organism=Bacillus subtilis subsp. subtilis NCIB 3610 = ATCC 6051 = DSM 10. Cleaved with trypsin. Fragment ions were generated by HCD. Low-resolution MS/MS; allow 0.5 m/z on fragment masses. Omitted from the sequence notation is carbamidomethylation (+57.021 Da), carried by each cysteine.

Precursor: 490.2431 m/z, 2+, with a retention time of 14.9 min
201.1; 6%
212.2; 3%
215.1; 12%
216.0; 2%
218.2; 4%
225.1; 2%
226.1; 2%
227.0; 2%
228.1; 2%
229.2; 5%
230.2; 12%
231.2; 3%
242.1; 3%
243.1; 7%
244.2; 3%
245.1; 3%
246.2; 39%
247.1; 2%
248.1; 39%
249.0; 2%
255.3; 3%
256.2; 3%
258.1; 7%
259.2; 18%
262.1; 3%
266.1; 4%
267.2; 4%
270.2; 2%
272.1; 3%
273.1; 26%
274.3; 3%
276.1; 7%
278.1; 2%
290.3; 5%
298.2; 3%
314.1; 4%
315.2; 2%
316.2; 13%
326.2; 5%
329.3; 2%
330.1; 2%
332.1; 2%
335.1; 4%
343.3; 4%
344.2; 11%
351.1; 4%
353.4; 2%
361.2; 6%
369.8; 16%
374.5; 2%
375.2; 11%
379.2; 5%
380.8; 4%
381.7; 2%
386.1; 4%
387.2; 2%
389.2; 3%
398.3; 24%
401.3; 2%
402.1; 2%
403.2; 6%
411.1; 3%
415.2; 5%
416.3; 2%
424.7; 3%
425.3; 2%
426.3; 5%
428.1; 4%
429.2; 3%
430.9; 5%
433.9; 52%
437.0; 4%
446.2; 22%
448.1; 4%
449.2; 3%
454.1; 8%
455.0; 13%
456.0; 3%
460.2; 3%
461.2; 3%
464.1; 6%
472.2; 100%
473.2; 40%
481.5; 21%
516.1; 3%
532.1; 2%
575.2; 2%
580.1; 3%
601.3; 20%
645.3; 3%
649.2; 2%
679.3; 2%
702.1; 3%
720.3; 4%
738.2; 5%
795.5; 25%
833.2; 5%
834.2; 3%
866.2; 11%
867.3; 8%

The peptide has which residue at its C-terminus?
The residue is lysine (K).

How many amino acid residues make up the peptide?
9 residues long.

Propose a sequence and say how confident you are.
IAGHHEGMK, probability 0.99

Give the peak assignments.
278.1 -> y2, 369.8 -> y6²⁺, 379.2 -> b4, 398.3 -> y7²⁺, 433.9 -> y8²⁺, 446.2 -> y4-H2O, 481.5 -> precursor-H2O²⁺, 601.3 -> y5, 645.3 -> b6, 795.5 -> y7, 866.2 -> y8

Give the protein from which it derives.
Isoprenyl transferase (uppS, O31751), residues 54 to 62.

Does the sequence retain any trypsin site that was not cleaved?
Count: 0.

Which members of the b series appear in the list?
b4 and b6.

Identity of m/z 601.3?
m/z 601.3: y5, the last 5 residues (HEGMK), charge 1+.